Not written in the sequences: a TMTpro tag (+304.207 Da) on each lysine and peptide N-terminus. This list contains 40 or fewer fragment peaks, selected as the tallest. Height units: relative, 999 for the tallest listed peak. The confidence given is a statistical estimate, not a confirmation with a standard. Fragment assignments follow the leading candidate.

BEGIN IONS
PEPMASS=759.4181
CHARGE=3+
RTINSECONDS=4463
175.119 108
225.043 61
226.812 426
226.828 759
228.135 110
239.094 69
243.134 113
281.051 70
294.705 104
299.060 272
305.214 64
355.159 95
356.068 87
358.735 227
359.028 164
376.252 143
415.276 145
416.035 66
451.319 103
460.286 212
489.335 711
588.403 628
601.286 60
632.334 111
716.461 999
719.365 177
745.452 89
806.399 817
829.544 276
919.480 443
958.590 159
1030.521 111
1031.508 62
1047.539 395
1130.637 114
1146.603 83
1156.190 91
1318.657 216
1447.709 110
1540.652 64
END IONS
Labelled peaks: {"y1 +R": 175.119, "y4 +TLA": 460.286, "y6 +GD": 632.334, "y7 +S": 719.365, "y8 +S": 806.399, "y9 +I": 919.480, "y10 +Q": 1047.539, "y11 +V": 1146.603, "y13 +DG": 1318.657, "y14 +E": 1447.709, "b1 +A": 376.252, "b2 +I": 489.335, "b3 +V": 588.403, "b4 +Q": 716.461, "b5 +L": 829.544, "b6 +E": 958.590, "b8 +DG": 1130.637, "y10-NH3": 1030.521, "internal-VQ": 228.135, "internal-LE": 243.134, "whole tag": 305.214}
Proposed sequence: AIVQLEDGVQISSGDTLAR
Confidence in the match: almost certain, 99%
Chemical formula: C91[13C]7H167N25[15N]2O34
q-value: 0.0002
Observed mass: 2275.232 Da
Stretches of unproven order: D7-G8, G14-D15, T16-A18

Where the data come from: The digesting enzyme was trypsin. The instrument was Orbitrap Fusion Lumos.